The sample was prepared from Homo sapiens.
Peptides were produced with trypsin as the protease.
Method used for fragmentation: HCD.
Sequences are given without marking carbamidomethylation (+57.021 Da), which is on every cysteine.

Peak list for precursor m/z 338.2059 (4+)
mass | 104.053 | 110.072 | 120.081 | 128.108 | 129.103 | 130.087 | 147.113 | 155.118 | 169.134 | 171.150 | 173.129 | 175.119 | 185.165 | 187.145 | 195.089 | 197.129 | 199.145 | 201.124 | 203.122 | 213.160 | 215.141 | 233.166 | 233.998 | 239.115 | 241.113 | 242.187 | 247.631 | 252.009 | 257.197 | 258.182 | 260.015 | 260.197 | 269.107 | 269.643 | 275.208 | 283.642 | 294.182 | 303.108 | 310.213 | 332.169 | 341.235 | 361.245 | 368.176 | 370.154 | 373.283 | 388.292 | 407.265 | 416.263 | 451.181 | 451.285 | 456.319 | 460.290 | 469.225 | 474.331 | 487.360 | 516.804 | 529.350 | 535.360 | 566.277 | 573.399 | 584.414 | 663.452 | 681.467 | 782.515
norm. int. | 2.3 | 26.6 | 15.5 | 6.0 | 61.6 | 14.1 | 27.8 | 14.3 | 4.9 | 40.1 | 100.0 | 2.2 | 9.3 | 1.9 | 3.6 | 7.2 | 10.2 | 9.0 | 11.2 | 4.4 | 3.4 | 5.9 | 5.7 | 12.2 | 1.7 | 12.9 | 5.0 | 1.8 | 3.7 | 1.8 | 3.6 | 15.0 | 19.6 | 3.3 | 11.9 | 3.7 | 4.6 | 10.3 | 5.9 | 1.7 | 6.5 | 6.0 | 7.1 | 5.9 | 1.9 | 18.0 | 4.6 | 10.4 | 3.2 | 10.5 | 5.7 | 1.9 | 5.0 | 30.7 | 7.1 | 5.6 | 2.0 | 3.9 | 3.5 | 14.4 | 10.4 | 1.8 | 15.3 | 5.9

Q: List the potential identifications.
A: SLVMHTPPVLKK (confident)

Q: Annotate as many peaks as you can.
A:
- immonium M, 104.053
- immonium H, 110.072
- y1-H2O, 129.103
- y1-NH3, 130.087
- y1, 147.113
- a2, 173.129
- b2, 201.124
- y2-H2O, 257.197
- y2-NH3, 258.182
- y2, 275.208
- internal-PPV, 294.182
- internal-PVL, 310.213
- y6²⁺, 341.235
- internal-VMH, 368.176
- internal-MHT, 370.154
- y3, 388.292
- internal-PPVL, 407.265
- y8-H2O²⁺, 451.285
- y8²⁺, 460.290
- internal-VMHT, 469.225
- y4, 487.360
- y9-H2O²⁺, 516.804
- internal-PPVLK, 535.360
- y5, 584.414
- y6, 681.467
- y7, 782.515

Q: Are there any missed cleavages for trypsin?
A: Yes: after K11 (1 in all).